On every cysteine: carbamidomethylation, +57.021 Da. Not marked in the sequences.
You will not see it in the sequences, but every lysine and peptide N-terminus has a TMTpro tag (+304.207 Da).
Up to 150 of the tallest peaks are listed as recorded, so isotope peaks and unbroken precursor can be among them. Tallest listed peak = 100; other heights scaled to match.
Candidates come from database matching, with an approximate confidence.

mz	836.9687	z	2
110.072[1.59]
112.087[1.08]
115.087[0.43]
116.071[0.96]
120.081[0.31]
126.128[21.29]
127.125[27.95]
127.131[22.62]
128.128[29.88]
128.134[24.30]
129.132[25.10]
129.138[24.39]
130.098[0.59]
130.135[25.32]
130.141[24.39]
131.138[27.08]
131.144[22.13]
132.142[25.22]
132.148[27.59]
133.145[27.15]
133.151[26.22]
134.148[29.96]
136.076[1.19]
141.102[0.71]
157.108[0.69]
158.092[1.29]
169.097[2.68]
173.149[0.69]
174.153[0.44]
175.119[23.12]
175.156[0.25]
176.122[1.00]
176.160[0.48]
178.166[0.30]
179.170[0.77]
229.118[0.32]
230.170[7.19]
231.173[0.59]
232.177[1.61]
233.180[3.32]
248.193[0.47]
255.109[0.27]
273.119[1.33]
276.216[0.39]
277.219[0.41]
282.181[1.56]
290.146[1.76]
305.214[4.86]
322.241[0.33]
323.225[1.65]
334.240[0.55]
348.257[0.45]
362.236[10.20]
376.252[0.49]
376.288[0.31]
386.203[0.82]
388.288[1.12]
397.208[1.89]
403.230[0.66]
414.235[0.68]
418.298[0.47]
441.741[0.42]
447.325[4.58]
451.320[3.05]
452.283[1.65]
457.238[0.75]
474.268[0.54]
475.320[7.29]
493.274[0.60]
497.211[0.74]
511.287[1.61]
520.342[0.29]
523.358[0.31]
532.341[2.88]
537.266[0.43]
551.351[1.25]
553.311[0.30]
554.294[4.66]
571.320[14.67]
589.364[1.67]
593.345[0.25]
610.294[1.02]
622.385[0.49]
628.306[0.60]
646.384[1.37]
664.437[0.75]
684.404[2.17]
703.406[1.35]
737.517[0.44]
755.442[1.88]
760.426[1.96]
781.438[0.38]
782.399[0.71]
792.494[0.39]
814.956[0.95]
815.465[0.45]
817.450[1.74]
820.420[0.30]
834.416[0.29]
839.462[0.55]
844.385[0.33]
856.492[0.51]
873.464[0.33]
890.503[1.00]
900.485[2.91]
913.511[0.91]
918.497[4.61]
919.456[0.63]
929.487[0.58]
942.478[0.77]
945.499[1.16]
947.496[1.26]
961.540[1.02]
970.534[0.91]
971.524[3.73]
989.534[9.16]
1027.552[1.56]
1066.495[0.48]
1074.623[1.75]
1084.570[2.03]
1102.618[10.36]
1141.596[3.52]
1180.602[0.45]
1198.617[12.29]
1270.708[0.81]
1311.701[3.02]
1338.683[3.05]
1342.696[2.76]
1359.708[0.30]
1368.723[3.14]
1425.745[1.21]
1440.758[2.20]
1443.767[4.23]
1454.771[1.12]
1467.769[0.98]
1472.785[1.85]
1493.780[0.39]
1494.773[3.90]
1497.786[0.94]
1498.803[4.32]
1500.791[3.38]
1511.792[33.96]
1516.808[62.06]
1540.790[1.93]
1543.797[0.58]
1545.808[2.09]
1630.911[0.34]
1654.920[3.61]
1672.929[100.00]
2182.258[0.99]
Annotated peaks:
ion	m/z
y1	175.119
y2	290.146
y3	403.230
y4	474.268
y5	571.320
y6	684.404
y7	755.442
y8	856.492
y9	913.511
y10	970.534
y11	1027.552
y12	1084.570
y13	1141.596
y14	1198.617
y15	1311.701
b1	362.236
b2	475.320
b3	532.341
b4	589.364
b5	646.384
b6	703.406
b7	760.426
b8	817.450
b9	918.497
b10	989.534
b11	1102.618
b13	1270.708
y1-H2O	157.108
y1-NH3	158.092
y2-NH3	273.119
y3-NH3	386.203
y4-NH3	457.238
y5-H2O	553.311
y5-NH3	554.294
y8-NH3	839.462
y14-H2O	1180.602
b9-H2O	900.485
b10-H2O	971.524
a1	334.240
a2	447.325
a9	890.503
a10	961.540
a11	1074.623
precursor	1672.929
AIP internal	282.181
PAID internal	397.208
imm R-NH3	112.087
cleaved tag	305.214
tag reporter	126.128
tag reporter	127.125
tag reporter	127.131
tag reporter	128.128
tag reporter	128.134
tag reporter	129.132
tag reporter	129.138
tag reporter	130.135
tag reporter	130.141
tag reporter	131.138
tag reporter	131.144
tag reporter	132.142
tag reporter	132.148
tag reporter	133.145
tag reporter	133.151
tag reporter	134.148
y1 iso1	176.122
Candidate sequences: {"GIGGGGGGTAIPAIDR": "99%"}
Monoisotopic mass: 1671.9229 Da
Precursor mass error: -0.0 ppm
Share of listed intensity explained: 78%
Cleavages seen: 15 of 15
Order not fixed by the main ion series: none

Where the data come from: Species: Python bivittatus. Recorded for this sample: material: heart ventricle tissue; mixed: pooled feeding timepoints (TMT multiplex). Enzyme used for proteolysis: trypsin. Spectra were acquired on Q Exactive HF-X. Fragment m/z values are singly charged equivalents where a charge could be assigned, and as recorded otherwise.